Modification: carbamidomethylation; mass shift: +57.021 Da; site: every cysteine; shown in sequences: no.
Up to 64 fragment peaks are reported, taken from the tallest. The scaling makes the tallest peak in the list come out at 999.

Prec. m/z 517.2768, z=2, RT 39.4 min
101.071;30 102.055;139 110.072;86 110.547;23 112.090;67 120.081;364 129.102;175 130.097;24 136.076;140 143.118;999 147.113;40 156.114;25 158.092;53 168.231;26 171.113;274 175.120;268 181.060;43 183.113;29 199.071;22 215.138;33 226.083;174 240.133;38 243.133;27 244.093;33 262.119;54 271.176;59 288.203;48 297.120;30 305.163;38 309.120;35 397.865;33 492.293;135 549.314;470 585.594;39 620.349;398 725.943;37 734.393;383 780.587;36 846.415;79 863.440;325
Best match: GLENAGGFIR [secure, 99%]
Modifications: none; Elemental formula: C45H72N14O14; Explained intensity: 81%; Source protein: Ribosome-binding factor A (rbfA, S5ZQJ4)
Matched peaks: 175.120: y1, 288.203: y2, 492.293: y4, 549.314: y5, 620.349: y6, 734.393: y7, 863.440: y8, 171.113: b2, 158.092: y1-NH3, 271.176: y2-NH3, 846.415: y8-NH3, 143.118: a2, 215.138: internal-LE-CO, 226.083: internal-EN-H2O, 243.133: internal-LE, 244.093: internal-EN, 262.119: internal-GGF, 102.055: imm E, 120.081: imm F

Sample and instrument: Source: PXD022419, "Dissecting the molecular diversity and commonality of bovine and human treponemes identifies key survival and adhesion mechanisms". Experimental condition: organism: Treponema pedis; material: cell pellet. Cleaved with trypsin. Mass spectrometer used: Q Exactive.